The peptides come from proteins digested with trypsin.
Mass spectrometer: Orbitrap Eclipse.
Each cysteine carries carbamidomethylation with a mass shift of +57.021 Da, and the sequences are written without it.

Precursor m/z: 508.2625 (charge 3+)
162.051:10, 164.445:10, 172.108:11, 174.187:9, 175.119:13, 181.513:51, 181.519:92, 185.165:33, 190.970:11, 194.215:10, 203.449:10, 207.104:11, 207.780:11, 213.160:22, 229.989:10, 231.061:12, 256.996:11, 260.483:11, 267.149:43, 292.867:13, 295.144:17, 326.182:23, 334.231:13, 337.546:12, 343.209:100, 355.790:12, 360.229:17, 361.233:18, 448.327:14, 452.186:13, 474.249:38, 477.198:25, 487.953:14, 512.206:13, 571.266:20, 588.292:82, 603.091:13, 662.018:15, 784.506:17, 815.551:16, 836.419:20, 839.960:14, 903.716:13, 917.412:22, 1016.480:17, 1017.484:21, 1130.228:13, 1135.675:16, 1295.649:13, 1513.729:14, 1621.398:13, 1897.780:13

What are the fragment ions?
175.119 = y1 +R, 343.209 = y3 +PA, 172.108 = y3^2, 474.249 = y4 +M, 588.292 = y5 +N, 917.412 = y8 +DDV, 1016.480 = y9 +V, 213.160 = b2 +IV, 360.229 = b3 +F, 836.419 = b7, 326.182 = y3-NH3, 571.266 = y5-NH3, 185.165 = a2, 477.198 = int(FVDD), 1017.484 = y9 iso1

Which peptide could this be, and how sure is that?
IVFFVDDVNMPAR (prob. 99%)

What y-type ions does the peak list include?
y1, y3, y4, y5, y8 and y9.

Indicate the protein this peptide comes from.
AAA+ ATPase domain-containing protein (CHLRE_14g627576v5, A0A2K3CYE9), residues 2207 to 2219.

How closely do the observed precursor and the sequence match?
Calculated m/z: 508.2623; error: +0.4 ppm.